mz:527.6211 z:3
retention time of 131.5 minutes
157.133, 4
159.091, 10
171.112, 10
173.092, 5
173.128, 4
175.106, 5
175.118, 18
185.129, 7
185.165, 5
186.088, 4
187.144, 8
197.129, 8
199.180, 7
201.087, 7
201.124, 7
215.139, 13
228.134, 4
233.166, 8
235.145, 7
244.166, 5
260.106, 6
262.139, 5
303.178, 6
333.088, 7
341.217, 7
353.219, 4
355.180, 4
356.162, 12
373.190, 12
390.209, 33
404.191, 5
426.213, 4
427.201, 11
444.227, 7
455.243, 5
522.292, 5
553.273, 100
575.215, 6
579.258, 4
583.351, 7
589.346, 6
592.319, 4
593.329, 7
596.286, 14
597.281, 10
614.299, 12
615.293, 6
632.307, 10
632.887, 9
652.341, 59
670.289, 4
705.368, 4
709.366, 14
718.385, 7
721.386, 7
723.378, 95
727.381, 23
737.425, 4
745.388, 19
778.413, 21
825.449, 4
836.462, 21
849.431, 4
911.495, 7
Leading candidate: QMLASTLIAVYSQR
Estimated confidence: 0.99
Modified residues: none; Chemical formula: C69H117N19O21S; Calculated mass: 1579.8392 Da; Precursor error: +1.4 ppm; Intensity explained: 68%; Protein match: Twitching mobility protein (pilU, O67906); Protein positions: 257-270; Organism: Aquifex aeolicus; Observed mass: 1579.841 Da
Fragment matches:
* 175.118 = y1 +R
* 303.178 = y2 +Q
* 390.209 = y3 +S
* 553.273 = y4 +Y
* 652.341 = y5 +V
* 723.378 = y6 +A
* 836.462 = y7 +I
* 260.106 = b2 +QM
* 373.190 = b3 +L
* 444.227 = b4 +A
* 632.307 = b6 +ST
* 745.388 = b7 +L
* 705.368 = y6-H2O
* 718.385 = y13-NH3(2+)
* 355.180 = b3-H2O
* 356.162 = b3-NH3
* 426.213 = b4-H2O
* 427.201 = b4-NH3
* 614.299 = b6-H2O
* 727.381 = b7-H2O
* 911.495 = b9-H2O
* 157.133 = internal LA-CO
* 171.112 = internal AV
* 185.129 = internal LA
* 187.144 = internal TL-CO
* 197.129 = internal TL-H2O
* 215.139 = internal TL

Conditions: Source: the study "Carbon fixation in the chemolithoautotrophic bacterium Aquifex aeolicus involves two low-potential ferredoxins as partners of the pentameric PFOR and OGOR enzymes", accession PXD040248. Taxon: Aquifex aeolicus. Sample details: strain: VF5; material: cells; medium: SME mineral medium with thiosulfate under H2/CO2; time: late exponential phase; extract: total protein extract (5% SDS), S-Trap digestion. Cleaved with trypsin. Spectra were recorded on Q Exactive using HCD fragmentation.